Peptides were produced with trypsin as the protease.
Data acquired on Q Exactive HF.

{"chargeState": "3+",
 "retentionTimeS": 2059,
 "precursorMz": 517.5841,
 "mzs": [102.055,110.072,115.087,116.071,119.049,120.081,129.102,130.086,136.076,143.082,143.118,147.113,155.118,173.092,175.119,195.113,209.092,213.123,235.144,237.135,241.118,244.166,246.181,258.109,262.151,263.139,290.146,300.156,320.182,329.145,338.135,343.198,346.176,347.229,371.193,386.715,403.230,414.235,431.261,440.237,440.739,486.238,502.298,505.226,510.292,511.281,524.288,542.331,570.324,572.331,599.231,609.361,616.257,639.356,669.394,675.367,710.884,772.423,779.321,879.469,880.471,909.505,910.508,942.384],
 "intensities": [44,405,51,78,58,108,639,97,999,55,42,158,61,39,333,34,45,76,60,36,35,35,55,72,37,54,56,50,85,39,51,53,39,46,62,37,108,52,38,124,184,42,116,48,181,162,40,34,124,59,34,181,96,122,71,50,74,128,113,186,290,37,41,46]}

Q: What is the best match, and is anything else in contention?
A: KEDDQYYVYTVK - 0.99

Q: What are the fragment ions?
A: Imm-Y 136.076, y1-H2O 129.102, y5 609.361, y4 510.292, y1 147.113, y6 772.423, b6 779.321, y1-NH3 130.086, b5 616.257, y2 246.181, b7 942.384, y3 347.229, Imm-E 102.055, y6 2+ 386.715, b2-NH3 241.118, b5-NH3 599.231